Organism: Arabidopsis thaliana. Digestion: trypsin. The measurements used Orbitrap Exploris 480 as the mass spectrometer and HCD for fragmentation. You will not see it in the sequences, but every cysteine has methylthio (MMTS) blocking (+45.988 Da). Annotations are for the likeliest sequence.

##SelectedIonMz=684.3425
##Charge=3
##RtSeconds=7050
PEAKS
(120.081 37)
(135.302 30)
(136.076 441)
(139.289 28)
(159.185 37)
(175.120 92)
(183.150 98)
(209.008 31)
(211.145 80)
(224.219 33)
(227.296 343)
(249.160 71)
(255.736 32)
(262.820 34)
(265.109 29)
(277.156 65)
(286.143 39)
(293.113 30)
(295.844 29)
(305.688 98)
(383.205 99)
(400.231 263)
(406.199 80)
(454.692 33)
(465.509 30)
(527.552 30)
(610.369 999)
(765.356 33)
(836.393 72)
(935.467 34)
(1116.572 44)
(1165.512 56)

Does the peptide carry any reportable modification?
Negative.

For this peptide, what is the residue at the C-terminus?
R = arginine.

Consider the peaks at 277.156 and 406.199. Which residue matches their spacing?
Observed 129.043, residue mass 129.043, matched to glutamate (E).

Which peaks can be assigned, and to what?
Imm-Y (136.08), y1 (175.12), internal-IP-CO (183.15), internal-IP (211.15), a2 (249.16), b2 (277.16), internal-DAV (286.14), internal-YE (293.11), y5^2 (305.69), y3-NH3 (383.21), y3 (400.23), b3 (406.20), y5 (610.37), b6 (765.36), b7 (836.39), y9 (1116.57), b10 (1165.51)

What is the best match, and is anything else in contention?
IYELMDAVDDYIPIPQR
Conf.: firm

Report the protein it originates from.
Elongation factor Tu, chloroplastic (TUFA, P17745), residues 266 to 282 (shared; other genes: 2).

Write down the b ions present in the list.
b2, b3, b6, b7 and b10.